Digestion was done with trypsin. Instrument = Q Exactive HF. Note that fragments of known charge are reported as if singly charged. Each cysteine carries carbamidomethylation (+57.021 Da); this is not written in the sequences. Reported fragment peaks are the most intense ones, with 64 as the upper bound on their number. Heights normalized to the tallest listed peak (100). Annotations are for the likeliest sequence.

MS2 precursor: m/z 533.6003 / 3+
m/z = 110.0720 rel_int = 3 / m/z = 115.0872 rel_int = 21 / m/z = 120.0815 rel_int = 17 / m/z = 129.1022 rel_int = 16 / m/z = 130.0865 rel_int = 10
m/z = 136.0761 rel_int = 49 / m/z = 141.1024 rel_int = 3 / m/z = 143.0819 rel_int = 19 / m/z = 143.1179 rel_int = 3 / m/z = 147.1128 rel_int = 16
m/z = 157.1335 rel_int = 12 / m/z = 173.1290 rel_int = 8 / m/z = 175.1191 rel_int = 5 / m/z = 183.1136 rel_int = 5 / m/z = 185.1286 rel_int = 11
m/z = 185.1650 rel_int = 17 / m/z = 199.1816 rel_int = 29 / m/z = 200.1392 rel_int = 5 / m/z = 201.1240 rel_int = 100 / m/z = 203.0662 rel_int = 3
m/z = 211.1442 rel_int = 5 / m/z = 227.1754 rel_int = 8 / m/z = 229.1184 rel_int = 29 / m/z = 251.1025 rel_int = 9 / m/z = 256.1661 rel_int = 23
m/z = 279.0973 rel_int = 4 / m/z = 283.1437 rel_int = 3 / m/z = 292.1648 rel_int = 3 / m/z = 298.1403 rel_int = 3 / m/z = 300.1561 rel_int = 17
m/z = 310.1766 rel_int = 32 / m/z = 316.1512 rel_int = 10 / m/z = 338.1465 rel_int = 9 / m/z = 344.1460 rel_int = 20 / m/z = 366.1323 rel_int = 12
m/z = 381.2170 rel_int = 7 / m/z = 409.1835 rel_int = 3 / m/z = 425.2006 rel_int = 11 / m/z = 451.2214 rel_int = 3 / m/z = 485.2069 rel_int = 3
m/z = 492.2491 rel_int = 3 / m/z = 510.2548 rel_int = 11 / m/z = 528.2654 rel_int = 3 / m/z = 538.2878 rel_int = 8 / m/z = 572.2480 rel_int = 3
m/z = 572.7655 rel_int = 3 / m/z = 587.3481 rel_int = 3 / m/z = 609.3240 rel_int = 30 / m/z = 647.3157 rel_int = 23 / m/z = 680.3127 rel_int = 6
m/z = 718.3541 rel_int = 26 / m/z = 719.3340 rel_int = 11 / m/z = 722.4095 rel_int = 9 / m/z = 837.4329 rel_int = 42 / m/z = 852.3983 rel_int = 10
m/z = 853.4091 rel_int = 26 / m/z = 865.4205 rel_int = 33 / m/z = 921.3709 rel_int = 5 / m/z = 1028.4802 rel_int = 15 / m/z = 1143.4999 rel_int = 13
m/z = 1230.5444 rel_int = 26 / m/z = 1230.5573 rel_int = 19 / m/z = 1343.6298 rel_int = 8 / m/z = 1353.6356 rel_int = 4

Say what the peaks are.
y1: 147.1128
y2: 310.1766
y3: 381.2170
y4: 510.2548
y5: 647.3157
y6: 718.3541
y7: 865.4205
y8: 1028.4802
y10: 1230.5444
y11: 1343.6298
b2: 143.0819
b3: 256.1661
y1-H2O: 129.1022
y1-NH3: 130.0865
y2-H2O: 292.1648
y4-H2O: 492.2491
a2: 115.0872
int(LSD-H2O): 298.1403
int(LSD): 316.1512
int(AHE): 338.1465
int(SDY): 366.1323
int(AHEA): 409.1835
immonium H: 110.0720
immonium F: 120.0815
immonium Y: 136.0761

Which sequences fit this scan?
AALLSDYFAHEAYK, probability 99%